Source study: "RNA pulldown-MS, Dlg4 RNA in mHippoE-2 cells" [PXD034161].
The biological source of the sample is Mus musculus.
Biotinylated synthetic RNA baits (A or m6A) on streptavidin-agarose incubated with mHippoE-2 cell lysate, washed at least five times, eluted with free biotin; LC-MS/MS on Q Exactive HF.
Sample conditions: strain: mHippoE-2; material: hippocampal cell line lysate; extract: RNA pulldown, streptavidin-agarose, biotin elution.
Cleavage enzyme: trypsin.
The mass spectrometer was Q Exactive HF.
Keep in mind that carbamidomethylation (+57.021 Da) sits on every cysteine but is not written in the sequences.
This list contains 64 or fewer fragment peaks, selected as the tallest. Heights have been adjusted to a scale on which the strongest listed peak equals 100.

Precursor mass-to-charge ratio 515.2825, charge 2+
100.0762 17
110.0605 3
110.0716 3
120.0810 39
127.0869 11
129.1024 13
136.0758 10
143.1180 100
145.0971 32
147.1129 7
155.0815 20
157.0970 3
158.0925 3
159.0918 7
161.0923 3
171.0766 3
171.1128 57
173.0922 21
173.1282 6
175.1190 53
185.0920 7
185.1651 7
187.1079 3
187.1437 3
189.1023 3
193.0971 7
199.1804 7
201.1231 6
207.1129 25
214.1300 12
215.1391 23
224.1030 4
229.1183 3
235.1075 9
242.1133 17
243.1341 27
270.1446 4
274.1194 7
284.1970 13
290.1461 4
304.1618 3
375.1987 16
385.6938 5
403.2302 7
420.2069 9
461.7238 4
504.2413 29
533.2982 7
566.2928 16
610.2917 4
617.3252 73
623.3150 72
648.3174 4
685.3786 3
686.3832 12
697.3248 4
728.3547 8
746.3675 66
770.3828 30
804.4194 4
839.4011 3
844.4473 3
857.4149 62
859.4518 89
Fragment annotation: 175.1190 is y1 +R; 304.1618 is y2 +E; 375.1987 is y3 +A; 504.2413 is y4 +E; 617.3252 is y5 +L; 746.3675 is y6 +E; 859.4518 is y7 +L; 171.1128 is b2 +AV; 284.1970 is b3 +L; 158.0925 is y1-NH3; 728.3547 is y6-H2O; 143.1180 is a2; 215.1391 is int. LE-CO; 243.1341 is int. LE
Likeliest peptide: AVLELEAER
Match probability: 99%
Close rivals: none in contention
Modified residues: none
Calculated monoisotopic mass: 1028.5502 Da
Mass error: +0.2 ppm
Taxon: Mus musculus